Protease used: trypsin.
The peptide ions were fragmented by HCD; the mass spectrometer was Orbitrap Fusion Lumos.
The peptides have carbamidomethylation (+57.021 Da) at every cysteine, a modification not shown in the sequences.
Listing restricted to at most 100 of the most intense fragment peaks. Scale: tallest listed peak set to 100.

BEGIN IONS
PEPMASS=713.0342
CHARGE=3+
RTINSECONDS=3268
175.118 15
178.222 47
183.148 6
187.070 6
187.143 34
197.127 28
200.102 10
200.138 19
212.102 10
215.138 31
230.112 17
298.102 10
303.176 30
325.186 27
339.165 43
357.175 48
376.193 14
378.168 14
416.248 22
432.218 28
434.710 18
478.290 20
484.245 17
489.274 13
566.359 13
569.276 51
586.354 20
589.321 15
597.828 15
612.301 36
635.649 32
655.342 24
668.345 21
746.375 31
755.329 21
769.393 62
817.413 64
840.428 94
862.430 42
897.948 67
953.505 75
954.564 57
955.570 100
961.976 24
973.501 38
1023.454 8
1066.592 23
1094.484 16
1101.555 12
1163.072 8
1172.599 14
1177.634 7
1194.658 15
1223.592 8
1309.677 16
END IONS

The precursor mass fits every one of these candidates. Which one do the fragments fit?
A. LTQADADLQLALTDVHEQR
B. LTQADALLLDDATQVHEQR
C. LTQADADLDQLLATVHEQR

C, i.e. LTQADADLDQLLATVHEQR. Matched b and y ions: 12 for A, 10 for B and 17 for C.

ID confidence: 0.99
Peaks accounted for: 840.428 y7, 953.505 y8, 897.948 y16 2+, 769.393 y6, 569.276 y4, 357.175 internal LDQ, 862.430 y15 2+, 187.143 a2, 215.138 b2, 303.176 y2, 432.218 y3, 197.127 b2-H2O, 325.186 b3-H2O, 961.976 y17 2+, 655.342 y11 2+, 1066.592 y9, 668.345 y5, 230.112 internal TQ, 1309.677 y11, 597.828 y10 2+, 175.118 y1, 1194.658 y10, 589.321 y10-NH3 2+, 376.193 y6-H2O 2+, 200.102 internal QA, 1177.634 y10-NH3, 187.070 internal AD
Probably mixed in: NPESQAQLVAQGVAEQLSNR, charge 3, m/z 713.70; its peaks: 212.102 b2, 489.274 y4, 746.375 y6, 755.329 b7, 817.413 y7, 973.501 y9, 1101.555 y10, 1172.599 y11, 1223.592 b12